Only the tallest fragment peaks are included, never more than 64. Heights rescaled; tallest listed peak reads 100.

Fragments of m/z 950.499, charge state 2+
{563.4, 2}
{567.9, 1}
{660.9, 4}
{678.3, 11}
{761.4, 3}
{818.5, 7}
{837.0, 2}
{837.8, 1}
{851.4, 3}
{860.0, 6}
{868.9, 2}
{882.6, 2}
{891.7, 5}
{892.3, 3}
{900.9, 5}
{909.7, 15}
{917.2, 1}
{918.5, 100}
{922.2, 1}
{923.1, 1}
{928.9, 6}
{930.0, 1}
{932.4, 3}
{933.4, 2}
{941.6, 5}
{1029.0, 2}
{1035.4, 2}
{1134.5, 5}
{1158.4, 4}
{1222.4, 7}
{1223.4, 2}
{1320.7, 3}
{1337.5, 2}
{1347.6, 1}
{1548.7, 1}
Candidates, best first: {"[+229.1629]-SFVDK[+229.1629]VGESNNM[+15.9949]V": "99%"}
Mods: a TMT 6/10/11-plex tag on the N-terminus, a TMT 6/10/11-plex tag on K5 and oxidation on M12
Chemical formula: C76[13C]8H136N18[15N]2O27S
Monoisotopic mass: 1898.9814 Da
Matched intensity: 20%
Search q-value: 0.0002
Species: Homo sapiens
Order not shown by the fragments: S1-D4, G7-E8, S9-N10, M12-V13
What each peak is:
- 678.3: b4
- 761.4: b10^2+
- 818.5: b11^2+
- 941.6: prec-18^2+
- 1035.4: b5
- 1134.5: b6
- 1222.4: y9
- 1223.4: y9 iso1
- 1320.7: b8

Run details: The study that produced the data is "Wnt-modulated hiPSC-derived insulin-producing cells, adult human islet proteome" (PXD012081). The sample derives from Homo sapiens. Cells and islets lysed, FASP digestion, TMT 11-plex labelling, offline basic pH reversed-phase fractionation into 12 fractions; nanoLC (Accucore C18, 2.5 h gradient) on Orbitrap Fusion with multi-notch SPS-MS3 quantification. Sample conditions: run type: fraction series; material: hiPSC-derived pancreatic endocrine cells and adult pancreatic islets (mixed in TMT pool); extract: basic pH reversed-phase peptide fraction. Digestion of the proteins employed trypsin. Spectra from Orbitrap Fusion, fragmentation method CID. Fragment m/z values are accurate only to about 0.5.